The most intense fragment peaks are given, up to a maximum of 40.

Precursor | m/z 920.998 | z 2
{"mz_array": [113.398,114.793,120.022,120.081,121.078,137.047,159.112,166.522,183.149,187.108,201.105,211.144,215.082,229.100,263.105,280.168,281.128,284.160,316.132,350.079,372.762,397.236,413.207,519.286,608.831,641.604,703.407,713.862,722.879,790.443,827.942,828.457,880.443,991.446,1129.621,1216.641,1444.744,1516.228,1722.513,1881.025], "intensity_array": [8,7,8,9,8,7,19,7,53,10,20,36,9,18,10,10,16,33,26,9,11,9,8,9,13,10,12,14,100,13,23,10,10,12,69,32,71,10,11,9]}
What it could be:
  SVPLPMSPLESLASSAVR, very likely, 90%
Modifications: none
Molecular formula: C80H137N21O26S
Calculated mass: 1839.9764 Da
Matched intensity: 73%
Backbone bonds with an ion: 8 of 17
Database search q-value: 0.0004
Observed mass: 1839.981 Da
Labelled peaks: 159.112 (a2), 183.149 (internal-PL-CO), 187.108 (b2), 201.105 (internal-PM-CO), 211.144 (internal-PL), 229.100 (internal-PM), 284.160 (b3), 316.132 (internal-PMS), 519.286 (y5), 608.831 (y12++), 703.407 (y7), 713.862 (y14-H2O++), 722.879 (y14++), 790.443 (y8), 827.942 (y16++), 1129.621 (y11), 1216.641 (y12), 1444.744 (y14)

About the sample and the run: The sample comes from Physcomitrium patens. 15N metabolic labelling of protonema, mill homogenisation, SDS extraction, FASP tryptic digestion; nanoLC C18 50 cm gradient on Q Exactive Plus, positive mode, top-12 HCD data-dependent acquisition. Sample details: material: protonema; treatment: low light; mixed genotypes: wild type background (plastid roGFP2 sensor line) and gr1 knockout. Protease: trypsin. Fragmented using HCD.